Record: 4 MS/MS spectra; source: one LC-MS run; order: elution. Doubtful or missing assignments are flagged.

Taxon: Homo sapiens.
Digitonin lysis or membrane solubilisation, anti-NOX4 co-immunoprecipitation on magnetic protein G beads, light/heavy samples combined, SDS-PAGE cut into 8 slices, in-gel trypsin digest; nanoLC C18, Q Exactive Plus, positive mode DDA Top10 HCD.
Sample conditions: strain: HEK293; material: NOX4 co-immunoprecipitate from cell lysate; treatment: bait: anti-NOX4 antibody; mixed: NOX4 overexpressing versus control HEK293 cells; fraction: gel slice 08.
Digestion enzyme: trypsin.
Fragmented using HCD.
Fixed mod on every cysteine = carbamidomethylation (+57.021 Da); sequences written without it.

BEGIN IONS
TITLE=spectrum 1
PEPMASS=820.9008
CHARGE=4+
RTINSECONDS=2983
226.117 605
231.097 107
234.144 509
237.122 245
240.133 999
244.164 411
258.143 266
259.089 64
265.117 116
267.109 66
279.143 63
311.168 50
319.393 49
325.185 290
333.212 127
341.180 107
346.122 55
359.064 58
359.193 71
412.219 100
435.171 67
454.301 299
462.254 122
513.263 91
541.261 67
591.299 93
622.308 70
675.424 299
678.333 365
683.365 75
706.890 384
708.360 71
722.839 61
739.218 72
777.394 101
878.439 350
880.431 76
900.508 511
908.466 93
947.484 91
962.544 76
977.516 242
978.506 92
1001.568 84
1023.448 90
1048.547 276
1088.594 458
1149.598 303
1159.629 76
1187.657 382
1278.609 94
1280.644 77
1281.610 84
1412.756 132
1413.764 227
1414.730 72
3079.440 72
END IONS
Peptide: EKTEAEPTHVNEEKLEHETAVTVSEEVSK with an M+1 precursor
How sure: very likely, 90%
Monoisotopic mass: 3278.5790 Da
Share of listed intensity explained: 40%
Taxon: Homo sapiens
Fragment matches:
y2	234.14
y3	333.21
y4	462.25
y5	591.30
y6	678.33
y7	777.39
y8	878.44
y9	977.52
y10	1048.55
y11	1149.60
y13^2	708.36
b2	258.14
b3	359.19
b16^3	622.31
b2-H2O	240.13
b3-H2O	341.18
b5-H2O	541.26
int. SEE	346.12

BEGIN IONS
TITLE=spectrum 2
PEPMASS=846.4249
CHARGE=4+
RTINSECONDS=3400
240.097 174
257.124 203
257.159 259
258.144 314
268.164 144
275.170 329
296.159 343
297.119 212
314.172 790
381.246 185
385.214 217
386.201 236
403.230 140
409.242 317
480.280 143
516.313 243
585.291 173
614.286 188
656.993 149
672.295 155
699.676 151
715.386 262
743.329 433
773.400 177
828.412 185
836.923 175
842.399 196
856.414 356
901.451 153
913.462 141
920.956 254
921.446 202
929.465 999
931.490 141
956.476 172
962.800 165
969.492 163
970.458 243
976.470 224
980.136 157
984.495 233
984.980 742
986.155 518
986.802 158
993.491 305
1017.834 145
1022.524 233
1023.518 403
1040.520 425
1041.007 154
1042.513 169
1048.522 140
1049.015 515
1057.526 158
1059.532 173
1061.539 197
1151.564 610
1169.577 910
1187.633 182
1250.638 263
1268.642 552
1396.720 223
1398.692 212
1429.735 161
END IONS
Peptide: EALLAQREEEVQQGQQDLEKEREELQQK with an M+1 precursor
How sure: very likely, 90%
Monoisotopic mass: 3380.6808 Da
Share of listed intensity explained: 67%
Taxon: Homo sapiens
Fragment matches:
y2	275.17
y3	403.23
y4	516.31
y8	1059.53
y9	1187.63
y11^2	715.39
y13^2	836.92
y15^2	929.47
y16^2	993.49
y17^2	1057.53
y25^3	1023.52
b3	314.17
b9	1040.52
b10	1169.58
b10^2	585.29
b11	1268.64
b12	1396.72
y2-H2O	257.16
y2-NH3	258.14
y3-NH3	386.20
y7-NH3	913.46
y8-NH3	1042.51
y13-NH3^2	828.41
y15-NH3^2	920.96
y16-H2O^2	984.50
y16-NH3^2	984.98
y17-H2O^2	1048.52
y17-NH3^2	1049.02
b3-H2O	296.16
b4-H2O	409.24
b5-H2O	480.28
b9-H2O	1022.52
b10-H2O	1151.56
b11-H2O	1250.64
int. QQ	257.12

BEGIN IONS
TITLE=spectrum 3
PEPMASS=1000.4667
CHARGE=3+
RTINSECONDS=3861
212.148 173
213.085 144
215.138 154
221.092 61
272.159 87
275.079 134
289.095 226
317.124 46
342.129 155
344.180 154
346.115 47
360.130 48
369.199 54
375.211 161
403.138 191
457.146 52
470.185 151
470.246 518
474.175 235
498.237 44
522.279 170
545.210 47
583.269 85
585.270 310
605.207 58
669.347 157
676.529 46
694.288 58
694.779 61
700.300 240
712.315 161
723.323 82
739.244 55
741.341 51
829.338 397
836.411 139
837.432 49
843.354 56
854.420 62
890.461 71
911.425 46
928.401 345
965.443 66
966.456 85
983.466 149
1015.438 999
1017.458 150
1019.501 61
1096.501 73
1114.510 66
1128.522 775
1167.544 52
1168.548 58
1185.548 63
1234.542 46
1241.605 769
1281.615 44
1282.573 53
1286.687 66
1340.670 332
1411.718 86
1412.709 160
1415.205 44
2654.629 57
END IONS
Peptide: LGTPDEQLEMANCQAVILSVEDDTGHR with an M+1 precursor
How sure: very likely, 90%
Monoisotopic mass: 2997.3808 Da
Share of listed intensity explained: 77%
Taxon: Homo sapiens
Fragment matches:
y3	369.20
y4	470.25
y5	585.27
y6	700.30
y7	829.34
y8	928.40
y9	1015.44
y10	1128.52
y11	1241.61
y12	1340.67
y13	1411.72
b3	272.16
b7	741.34
b8	854.42
b9	983.47
b10	1114.51
b11	1185.55
b7-H2O	723.32
b8-H2O	836.41
b9-H2O	965.44
b10-H2O	1096.50
b11-H2O	1167.54
b12-NH3	1282.57
int. PD	213.09
int. NC	275.08
int. CQ	289.10
int. MAN	317.12
int. PDE	342.13
int. ANC	346.12
int. CQA	360.13
int. NCQ	403.14
int. PDEQ	470.19
int. ANCQ	474.18
int. PDEQL	583.27
int. PDEQLE	712.32
b11-H2O M+1	1168.55
y13 M+1	1412.71

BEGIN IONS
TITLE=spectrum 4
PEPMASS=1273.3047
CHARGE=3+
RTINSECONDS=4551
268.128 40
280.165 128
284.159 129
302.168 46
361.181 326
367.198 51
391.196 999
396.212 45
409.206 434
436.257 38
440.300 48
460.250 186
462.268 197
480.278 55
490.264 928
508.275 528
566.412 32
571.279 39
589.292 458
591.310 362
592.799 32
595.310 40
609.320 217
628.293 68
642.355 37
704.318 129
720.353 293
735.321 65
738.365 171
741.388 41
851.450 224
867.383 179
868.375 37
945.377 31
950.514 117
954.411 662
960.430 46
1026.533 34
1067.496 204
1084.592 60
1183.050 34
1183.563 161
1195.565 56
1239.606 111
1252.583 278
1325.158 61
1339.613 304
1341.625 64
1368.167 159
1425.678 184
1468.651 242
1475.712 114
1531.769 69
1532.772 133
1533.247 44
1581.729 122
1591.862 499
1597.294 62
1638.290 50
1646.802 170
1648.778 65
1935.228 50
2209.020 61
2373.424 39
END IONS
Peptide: QPVTVTELVDSGILRPSTVNELESGQISYDEVGER with an M+1 precursor
How sure: likely, 65%
Lower-ranked matches: Q(+0.98)PVTVTELVDSGILRPSTVNELESGQISYDEVGER, long shot, 20%
Deamidation and a 13C precursor both add about 1 Da.
Taxon: Homo sapiens
Fragment matches for the leading candidate:
y3	361.18
y4	460.25
y5	589.29
y6	704.32
y7	867.38
y8	954.41
y9	1067.50
y10	1195.57
y11	1252.58
y12	1339.61
y13	1468.65
y14	1581.73
y20	2209.02
y21^2	1183.05
y22^2	1239.61
y25^2	1368.17
y26^2	1425.68
y28^2	1531.77
y30^2	1646.80
y5-H2O	571.28
y30-NH3^2	1638.29
b4-NH3	409.21
b5-NH3	508.28
b6-NH3	609.32
b7-NH3	738.37
b8-NH3	851.45
b9-NH3	950.51
b15-NH3	1591.86
int. TVT-H2O	284.16
int. TVT	302.17
int. PSTVNE	628.29